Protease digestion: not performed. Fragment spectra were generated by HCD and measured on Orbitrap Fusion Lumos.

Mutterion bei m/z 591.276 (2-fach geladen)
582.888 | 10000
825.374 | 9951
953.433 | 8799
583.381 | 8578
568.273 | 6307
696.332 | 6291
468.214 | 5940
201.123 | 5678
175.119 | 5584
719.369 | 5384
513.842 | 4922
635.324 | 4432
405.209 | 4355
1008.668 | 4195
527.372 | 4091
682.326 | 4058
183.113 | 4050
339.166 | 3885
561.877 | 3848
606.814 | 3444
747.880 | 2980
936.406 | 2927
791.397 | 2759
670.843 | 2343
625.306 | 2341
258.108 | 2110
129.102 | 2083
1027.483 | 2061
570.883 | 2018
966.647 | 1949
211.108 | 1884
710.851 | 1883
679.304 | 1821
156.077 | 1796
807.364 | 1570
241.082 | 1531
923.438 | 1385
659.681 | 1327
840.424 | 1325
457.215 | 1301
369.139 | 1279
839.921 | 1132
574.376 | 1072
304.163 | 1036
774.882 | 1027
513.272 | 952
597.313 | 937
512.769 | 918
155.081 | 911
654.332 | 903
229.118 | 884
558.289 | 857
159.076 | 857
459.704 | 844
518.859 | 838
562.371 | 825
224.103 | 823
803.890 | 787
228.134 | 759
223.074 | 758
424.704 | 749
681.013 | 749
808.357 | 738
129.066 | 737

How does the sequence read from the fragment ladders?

Precursor m/z = 591.276, charge = 2+, neutral mass = 1180.537 Da.

Start at 19.018 (water plus a proton) and follow the y series from the C-terminus:
y1 175.119: +156.101 = R
y2 304.163: +129.044 = E
y3 405.209: +101.046 = T
y4 568.273: +163.064 = Y
y5 696.332: +128.059 = Q
y6 825.374: +129.042 = E
y7 953.433: +128.059 = Q
MH+ - last y ion: 228.11 = a mass that would fit D + L/I, or E + V, or M + P

Reading, N- to C-terminus: (228.11 Da)QEQYTER (unresolved stretches are given as masses).

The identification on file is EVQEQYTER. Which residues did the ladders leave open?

EV accounts for the 228.11 gap (calc. 228.111).
Whole peptide: calculated 1180.536 Da, measured 1180.537.

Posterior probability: 99%
Assigned peaks:
y1	175.119
a2	201.123
b2-H2O	211.108
b2	229.118
y2	304.163
b3-H2O	339.166
y3	405.209
b4-H2O	468.214
y4	568.273
y5-NH3	679.304
y5	696.332
y6-H2O	807.364
y6	825.374
y7-NH3	936.406
y7	953.433